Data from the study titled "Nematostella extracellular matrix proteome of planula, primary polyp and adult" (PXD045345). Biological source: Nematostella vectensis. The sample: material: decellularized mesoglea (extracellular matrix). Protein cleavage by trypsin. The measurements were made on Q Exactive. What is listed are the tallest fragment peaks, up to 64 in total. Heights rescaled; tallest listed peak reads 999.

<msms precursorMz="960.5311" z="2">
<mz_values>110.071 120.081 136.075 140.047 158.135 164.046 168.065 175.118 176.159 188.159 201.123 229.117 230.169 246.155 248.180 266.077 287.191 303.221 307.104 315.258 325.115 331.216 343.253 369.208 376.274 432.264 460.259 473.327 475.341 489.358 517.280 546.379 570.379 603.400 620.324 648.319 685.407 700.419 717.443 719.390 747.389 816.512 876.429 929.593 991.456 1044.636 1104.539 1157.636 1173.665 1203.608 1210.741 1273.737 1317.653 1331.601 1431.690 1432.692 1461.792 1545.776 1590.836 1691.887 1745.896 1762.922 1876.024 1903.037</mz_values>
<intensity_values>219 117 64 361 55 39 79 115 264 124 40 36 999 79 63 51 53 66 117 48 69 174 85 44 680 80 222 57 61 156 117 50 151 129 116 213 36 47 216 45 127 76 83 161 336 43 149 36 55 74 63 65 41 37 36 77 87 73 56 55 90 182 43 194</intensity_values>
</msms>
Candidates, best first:
1) (tmt)-TEGMVEDLVNNLK(tmt)	very high
PTMs: a TMT 6/10/11-plex tag on the N-terminus and a TMT 6/10/11-plex tag on K13; Molecular formula: C77[13C]8H144N18[15N]2O27S; Monoisotopic mass: 1919.0440 Da; Explained intensity: 56%; Cleavages seen: 12 of 12; Protein match: Armadillo repeat-containing protein 4 (NEMVEDRAFT_v1g96973, A7RXR2); Position in protein: 453-465; Order not shown by the fragments: none
Assignments:
cleaved tag: 230.169
y1: 376.274
b7: 991.456
b2: 460.259
y4: 717.443
b4: 648.319
b1: 331.216
y6: 929.593
y2: 489.358
b8: 1104.539
y3: 603.400
b5: 747.389
b3: 517.280
a4: 620.324
b6: 876.429
a2: 432.264
y5: 816.512
b9: 1203.608
a1: 303.221
y8: 1173.665
y4-NH3: 700.419
a5: 719.390
b10: 1317.653
int. VE-CO: 201.123
int. VE: 229.117
b11: 1431.690